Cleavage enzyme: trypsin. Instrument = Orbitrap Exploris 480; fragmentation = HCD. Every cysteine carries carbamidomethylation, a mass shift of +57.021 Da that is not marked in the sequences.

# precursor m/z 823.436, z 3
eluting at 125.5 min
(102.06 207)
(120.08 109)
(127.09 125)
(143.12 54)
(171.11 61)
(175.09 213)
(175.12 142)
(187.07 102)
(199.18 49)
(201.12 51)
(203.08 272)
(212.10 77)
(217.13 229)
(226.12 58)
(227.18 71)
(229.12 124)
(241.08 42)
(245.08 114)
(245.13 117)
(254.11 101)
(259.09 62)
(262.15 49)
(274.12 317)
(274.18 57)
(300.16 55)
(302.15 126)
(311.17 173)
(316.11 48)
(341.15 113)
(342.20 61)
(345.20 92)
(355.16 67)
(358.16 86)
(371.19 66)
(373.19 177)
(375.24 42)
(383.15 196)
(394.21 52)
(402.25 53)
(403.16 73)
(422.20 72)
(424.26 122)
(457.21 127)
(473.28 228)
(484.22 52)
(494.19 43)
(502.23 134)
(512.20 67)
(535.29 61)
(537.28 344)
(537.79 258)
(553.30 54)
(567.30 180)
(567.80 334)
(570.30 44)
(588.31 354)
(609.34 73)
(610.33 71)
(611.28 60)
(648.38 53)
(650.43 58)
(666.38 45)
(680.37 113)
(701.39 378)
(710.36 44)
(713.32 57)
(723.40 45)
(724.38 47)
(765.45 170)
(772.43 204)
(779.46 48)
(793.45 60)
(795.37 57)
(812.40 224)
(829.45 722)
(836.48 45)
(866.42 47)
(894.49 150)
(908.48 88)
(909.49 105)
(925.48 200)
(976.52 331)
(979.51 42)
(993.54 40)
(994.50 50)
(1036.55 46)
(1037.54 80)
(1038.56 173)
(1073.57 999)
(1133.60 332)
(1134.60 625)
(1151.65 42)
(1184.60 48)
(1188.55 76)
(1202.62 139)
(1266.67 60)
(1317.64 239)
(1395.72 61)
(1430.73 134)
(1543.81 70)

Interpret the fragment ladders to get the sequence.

The precursor sits at m/z 823.436 with charge 3+, so the neutral mass is 2467.286 Da.

Series: y; read from: C-terminus; start: water plus a proton (19.018):
y1 175.12: +156.10 = R
y3 402.25: +227.13 = a gap that fits A + R, or L/I + N, or Q + V (order open)
y4 473.28: +71.03 = A
y5 588.31: +115.03 = D
y6 701.39: +113.08 = L/I
y7 772.43: +71.04 = A
y8 829.45: +57.02 = G
y9 976.52: +147.07 = F
y10 1073.57: +97.05 = P
y11 1202.62: +129.05 = E
y12 1317.64: +115.02 = D
y13 1430.73: +113.09 = L/I
y14 1543.81: +113.08 = L/I
Whole peptide (MH+) minus the last y ion: 924.48 = a gap, not read here

b series | from N-terminus | start H+ (1.007):
b2 203.08: +202.07 = a gap that fits A + M, or D + S (order open)
b3 274.12: +71.04 = A
b4 373.19: +99.07 = V
b5 502.23: +129.04 = E
b7 713.32: +211.09 = a gap that fits N + P (order open)
b8 812.40: +99.08 = V
b9 925.48: +113.08 = L/I
b10 1038.56: +113.08 = L/I
b11 1151.65: +113.09 = L/I
b12 1266.67: +115.02 = D
b13 1395.72: +129.05 = E

Reading, N- to C-terminus: (202.07 Da)AVE(211.09 Da)VLLLDEPFGALDA(227.13 Da)R (unresolved stretches are given as masses). Any L could be I.

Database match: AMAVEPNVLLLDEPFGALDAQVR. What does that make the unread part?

AM accounts for the 202.07 gap (calc. 202.078).
PN accounts for the 211.09 gap (calc. 211.096).
QV accounts for the 227.13 gap (calc. 227.127).
Calculated mass 2467.278 Da; observed 2467.286 Da.

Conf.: near certain
Identified fragments:
1073.57	y10
829.45	y8
701.39	y6
588.31	y5
1133.60	y21^2
976.52	y9
274.12	b3
203.08	b2
1317.64	y12
217.13	internal PF-CO
473.28	y4
812.40	b8
175.09	a2
102.06	immonium E
772.43	y7
925.48	b9
373.19	b4
1038.56	b10
311.17	internal PNV
175.12	y1
1202.62	y11
1430.73	y13
502.23	b5
302.15	internal PFG
229.12	internal VE
424.26	internal PNVL
245.13	internal PF
245.08	internal DE
341.15	internal EPN
120.08	immonium F
187.07	internal DA
345.20	a4
358.16	internal LDE
212.10	internal PN
227.18	internal LL
1543.81	y14
371.19	internal ALDA
1395.72	b13
342.20	y6-H2O^2
171.11	internal AV
1266.67	b12
650.43	internal PNVLLL
713.32	b7
795.37	b8-NH3
143.12	internal AV-CO
402.25	y3
484.22	b5-H2O
201.12	internal VE-CO
199.18	internal LL-CO
1184.60	y11-H2O
570.30	y5-H2O
1151.65	b11